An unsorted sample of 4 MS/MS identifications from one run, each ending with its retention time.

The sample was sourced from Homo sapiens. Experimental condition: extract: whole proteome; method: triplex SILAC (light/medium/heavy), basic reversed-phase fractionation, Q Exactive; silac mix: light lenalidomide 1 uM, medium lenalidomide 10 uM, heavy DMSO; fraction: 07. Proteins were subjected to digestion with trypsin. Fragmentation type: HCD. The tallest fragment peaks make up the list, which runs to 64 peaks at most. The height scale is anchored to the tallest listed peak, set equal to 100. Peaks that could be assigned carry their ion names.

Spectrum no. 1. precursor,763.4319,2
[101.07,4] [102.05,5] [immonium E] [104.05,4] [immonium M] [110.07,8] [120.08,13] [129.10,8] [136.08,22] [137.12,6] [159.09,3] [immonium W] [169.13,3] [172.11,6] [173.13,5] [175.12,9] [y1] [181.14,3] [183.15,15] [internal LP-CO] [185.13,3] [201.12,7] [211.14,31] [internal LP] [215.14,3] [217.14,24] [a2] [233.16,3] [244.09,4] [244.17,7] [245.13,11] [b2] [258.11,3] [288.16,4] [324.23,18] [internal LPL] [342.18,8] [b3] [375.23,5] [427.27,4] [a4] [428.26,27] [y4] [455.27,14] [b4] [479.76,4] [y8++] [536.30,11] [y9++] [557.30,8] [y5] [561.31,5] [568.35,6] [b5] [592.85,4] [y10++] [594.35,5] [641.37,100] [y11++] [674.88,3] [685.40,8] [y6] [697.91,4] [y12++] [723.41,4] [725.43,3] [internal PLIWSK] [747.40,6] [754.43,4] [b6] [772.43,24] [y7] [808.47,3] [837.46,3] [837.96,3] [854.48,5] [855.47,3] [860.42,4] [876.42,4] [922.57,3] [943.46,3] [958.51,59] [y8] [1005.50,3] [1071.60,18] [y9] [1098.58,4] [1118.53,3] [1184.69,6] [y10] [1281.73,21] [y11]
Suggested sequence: MLPLIWSKEPGVR, very strong, 99%
RT (min): 67.2

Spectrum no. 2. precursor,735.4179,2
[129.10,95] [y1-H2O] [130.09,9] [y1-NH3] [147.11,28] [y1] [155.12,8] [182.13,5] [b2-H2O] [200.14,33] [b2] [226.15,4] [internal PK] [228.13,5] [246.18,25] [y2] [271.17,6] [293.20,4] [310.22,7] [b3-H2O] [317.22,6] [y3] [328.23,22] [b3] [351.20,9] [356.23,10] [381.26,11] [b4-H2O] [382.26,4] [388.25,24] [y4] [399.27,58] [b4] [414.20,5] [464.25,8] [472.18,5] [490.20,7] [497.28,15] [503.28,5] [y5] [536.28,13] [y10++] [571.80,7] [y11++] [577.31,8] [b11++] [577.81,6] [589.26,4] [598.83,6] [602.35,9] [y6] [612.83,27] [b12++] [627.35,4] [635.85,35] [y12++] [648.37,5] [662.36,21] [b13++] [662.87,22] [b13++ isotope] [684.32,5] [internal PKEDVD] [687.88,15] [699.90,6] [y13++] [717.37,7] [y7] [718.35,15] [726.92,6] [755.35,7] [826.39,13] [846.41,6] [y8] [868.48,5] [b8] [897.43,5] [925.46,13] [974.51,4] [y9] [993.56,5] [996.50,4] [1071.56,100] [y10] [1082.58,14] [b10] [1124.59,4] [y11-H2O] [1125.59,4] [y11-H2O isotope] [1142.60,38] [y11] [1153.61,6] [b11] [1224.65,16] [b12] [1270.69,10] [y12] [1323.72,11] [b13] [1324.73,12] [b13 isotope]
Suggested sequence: AKKAPKEDVDAAVK, very strong, 99%
RT (min): 13.7

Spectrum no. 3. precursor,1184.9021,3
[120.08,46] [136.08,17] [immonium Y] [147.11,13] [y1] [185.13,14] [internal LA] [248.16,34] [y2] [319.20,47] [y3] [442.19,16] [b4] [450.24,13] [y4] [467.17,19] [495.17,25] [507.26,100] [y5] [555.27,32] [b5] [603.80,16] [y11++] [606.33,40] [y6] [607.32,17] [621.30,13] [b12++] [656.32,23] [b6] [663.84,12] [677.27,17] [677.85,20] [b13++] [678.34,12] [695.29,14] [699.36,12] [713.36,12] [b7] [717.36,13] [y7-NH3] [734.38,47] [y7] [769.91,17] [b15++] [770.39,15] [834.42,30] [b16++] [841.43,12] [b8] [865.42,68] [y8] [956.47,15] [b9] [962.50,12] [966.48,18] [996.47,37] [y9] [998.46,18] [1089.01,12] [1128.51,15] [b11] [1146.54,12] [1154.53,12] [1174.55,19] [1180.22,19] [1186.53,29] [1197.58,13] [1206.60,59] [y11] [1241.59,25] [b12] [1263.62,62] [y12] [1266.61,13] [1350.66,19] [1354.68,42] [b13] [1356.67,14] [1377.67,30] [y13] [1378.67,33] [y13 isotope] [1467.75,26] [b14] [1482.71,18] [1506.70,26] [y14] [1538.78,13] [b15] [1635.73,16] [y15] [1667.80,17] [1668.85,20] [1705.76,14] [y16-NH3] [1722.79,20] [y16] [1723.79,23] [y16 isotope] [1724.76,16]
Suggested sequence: TPQDLTGKDGDLILAEYSEENGPLMMQVGMATK, very strong, 99%
RT (min): 88.2

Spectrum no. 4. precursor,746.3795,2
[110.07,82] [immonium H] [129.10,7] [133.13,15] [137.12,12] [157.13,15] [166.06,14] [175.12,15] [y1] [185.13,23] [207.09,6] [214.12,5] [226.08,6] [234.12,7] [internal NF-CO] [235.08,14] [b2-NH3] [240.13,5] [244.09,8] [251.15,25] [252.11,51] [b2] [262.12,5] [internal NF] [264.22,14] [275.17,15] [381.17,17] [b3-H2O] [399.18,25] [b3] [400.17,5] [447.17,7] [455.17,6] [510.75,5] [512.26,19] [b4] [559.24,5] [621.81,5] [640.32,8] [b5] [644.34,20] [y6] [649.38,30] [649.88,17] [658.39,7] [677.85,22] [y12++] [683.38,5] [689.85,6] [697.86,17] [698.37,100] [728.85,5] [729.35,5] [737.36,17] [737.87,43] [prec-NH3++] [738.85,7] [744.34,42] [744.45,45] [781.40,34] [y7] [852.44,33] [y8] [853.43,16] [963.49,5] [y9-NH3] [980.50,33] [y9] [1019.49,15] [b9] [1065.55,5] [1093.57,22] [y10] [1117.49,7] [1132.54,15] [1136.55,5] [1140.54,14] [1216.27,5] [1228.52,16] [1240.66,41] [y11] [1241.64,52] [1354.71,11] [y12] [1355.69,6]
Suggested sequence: HNFLQAHNGQGLR, very strong, 99%
RT (min): 25.6